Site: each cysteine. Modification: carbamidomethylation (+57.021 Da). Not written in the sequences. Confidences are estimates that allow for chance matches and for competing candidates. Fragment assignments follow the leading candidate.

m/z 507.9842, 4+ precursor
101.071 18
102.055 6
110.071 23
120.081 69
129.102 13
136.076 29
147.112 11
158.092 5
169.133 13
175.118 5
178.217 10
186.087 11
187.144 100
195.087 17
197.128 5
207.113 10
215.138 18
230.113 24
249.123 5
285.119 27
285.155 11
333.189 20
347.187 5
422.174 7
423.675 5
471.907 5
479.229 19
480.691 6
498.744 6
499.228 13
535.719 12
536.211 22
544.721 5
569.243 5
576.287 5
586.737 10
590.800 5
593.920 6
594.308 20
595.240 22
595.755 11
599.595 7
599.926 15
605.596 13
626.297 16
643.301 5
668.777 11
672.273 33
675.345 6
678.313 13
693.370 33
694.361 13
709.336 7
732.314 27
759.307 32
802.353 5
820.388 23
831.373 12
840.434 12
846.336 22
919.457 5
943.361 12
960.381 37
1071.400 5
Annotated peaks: 285.119 y2 | 422.174 y3 | 672.273 y5 | 759.307 y6 | 846.336 y7 | 423.675 y7^2 | 960.381 y8 | 480.691 y8^2 | 544.721 y9^2 | 595.240 y10^2 | 668.777 y11^2 | 605.596 y16^3 | 643.301 y17^3 | 215.138 b2 | 594.308 b6 | 693.370 b7 | 347.187 b7^2 | 840.434 b8 | 943.361 y8-NH3 | 1071.400 y9-NH3 | 535.719 y9-H2O^2 | 536.211 y9-NH3^2 | 586.737 y10-NH3^2 | 802.353 y14-NH3^2 | 197.128 b2-H2O | 576.287 b6-H2O | 675.345 b7-H2O | 187.144 a2 | 158.092 int GQ-CO | 186.087 int GQ | 195.087 int GH | 230.113 int TQ | 249.123 int FT | 285.155 int GQV | 101.071 Imm-Q | 102.055 Imm-E | 110.071 Imm-H | 120.081 Imm-F | 136.076 Imm-Y | 694.361 b7 M+1
Sequence: TIGHGQVFTQNSSYSHHE
Posterior probability: 0.99
Not ruled out: none close
Molecular formula: C87H125N27O30
Mass error: -0.4 ppm
Explained intensity: 72%
Cleavage: one end was not made by the enzyme
Order taken from the database: G3-Q6, Y14-S15, H17-E18

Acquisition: Sample conditions: run type: standard; material: synthetic tryptic peptide pool. These are HCD spectra acquired on Orbitrap Fusion ETD. Origin: chemical peptide synthesis.